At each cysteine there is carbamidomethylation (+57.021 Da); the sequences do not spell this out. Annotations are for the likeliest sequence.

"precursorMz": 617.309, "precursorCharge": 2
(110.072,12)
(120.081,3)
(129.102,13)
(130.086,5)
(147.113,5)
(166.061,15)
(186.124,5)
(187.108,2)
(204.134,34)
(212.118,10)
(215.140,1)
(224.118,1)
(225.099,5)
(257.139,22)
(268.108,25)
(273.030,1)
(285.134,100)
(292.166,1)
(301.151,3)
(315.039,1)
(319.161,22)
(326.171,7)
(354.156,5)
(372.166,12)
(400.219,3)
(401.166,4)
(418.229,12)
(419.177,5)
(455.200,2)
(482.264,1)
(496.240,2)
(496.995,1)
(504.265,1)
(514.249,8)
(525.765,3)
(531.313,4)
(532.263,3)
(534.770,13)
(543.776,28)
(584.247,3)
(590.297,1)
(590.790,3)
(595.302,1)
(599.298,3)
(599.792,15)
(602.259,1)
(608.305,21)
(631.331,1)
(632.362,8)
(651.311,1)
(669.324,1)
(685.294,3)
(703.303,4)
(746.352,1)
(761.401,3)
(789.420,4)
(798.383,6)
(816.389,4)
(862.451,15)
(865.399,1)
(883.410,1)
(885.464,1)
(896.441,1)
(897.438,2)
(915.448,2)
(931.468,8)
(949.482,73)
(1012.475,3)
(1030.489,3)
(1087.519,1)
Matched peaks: 147.113 y1 +K | 204.134 y2 +G | 319.161 y3 +D | 418.229 y4 +V | 531.313 y5 +I | 632.362 y6 +T | 761.401 y7 +E | 862.451 y8 +T | 949.482 y9 +S | 543.776 y10^2+ +H | 285.134 b2 +FH | 372.166 b3 +S | 602.259 b5 +TE | 703.303 b6 +T | 816.389 b7 +I | 915.448 b8 +V | 1030.489 b9 +D | 129.102 y1-H2O | 130.086 y1-NH3 | 186.124 y2-H2O | 187.108 y2-NH3 | 301.151 y3-H2O | 400.219 y4-H2O | 931.468 y9-H2O | 534.770 y10-H2O^2+ | 354.156 b3-H2O | 455.200 b4-H2O | 584.247 b5-H2O | 685.294 b6-H2O | 798.383 b7-H2O | 897.438 b8-H2O | 1012.475 b9-H2O | 257.139 a2 | 608.305 p-H2O^2+ | 215.140 internal TI | 225.099 internal HS | 419.177 internal STET | 110.072 Imm-H | 120.081 Imm-F
Putative IDs:
  FHSTETIVDGK (firm)
Chemical formula: C54H84N14O19
Intensity explained: 80%
Species: Homo sapiens
Neutral mass: 1232.603 Da

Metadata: organism=Homo sapiens. Fragment ions were generated by HCD.